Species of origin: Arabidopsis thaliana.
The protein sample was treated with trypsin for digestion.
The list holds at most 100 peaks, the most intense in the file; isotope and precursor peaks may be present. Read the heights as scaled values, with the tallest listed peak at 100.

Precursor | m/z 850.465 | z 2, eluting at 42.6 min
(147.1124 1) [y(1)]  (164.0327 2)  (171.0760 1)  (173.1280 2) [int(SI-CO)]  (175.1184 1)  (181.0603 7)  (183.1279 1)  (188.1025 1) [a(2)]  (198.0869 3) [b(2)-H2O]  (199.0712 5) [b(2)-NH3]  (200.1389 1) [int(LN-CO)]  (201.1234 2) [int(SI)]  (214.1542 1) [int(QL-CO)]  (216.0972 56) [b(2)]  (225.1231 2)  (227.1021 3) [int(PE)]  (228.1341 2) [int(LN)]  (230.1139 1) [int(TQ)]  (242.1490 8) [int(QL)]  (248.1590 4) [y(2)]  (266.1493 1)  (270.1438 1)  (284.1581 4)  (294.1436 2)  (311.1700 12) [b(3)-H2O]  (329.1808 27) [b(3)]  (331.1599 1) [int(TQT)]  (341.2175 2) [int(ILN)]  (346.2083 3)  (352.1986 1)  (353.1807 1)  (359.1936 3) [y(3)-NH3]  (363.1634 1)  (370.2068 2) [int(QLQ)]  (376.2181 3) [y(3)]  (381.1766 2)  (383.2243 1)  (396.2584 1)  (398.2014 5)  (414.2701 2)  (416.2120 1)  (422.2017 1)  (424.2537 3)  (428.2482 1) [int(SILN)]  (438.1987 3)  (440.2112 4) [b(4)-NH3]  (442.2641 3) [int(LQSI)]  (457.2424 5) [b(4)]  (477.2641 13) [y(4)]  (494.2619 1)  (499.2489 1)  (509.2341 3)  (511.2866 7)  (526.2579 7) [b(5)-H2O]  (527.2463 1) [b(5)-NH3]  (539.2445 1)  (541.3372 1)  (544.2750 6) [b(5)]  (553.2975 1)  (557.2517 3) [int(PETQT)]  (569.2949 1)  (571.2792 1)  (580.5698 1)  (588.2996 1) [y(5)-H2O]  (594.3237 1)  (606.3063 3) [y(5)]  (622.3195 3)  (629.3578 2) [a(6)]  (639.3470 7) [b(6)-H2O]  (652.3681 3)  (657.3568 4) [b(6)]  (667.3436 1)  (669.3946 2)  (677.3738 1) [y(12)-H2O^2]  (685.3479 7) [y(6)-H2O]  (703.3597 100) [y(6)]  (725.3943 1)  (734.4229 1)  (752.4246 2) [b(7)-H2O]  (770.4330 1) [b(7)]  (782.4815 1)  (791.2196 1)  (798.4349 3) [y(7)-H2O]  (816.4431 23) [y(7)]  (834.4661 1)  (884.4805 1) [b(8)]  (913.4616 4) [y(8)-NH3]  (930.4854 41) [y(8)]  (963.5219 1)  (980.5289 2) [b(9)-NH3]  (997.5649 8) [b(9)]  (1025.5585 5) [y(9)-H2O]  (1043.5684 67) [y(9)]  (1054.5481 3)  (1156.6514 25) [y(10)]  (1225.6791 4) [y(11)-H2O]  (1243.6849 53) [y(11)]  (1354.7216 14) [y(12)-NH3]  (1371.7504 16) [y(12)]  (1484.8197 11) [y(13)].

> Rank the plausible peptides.
1. SQLQSILNLPETQTK, 99%

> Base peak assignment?
What appears at m/z 703.3597 is y(6), namely the last 6 residues (PETQTK), charge 1+.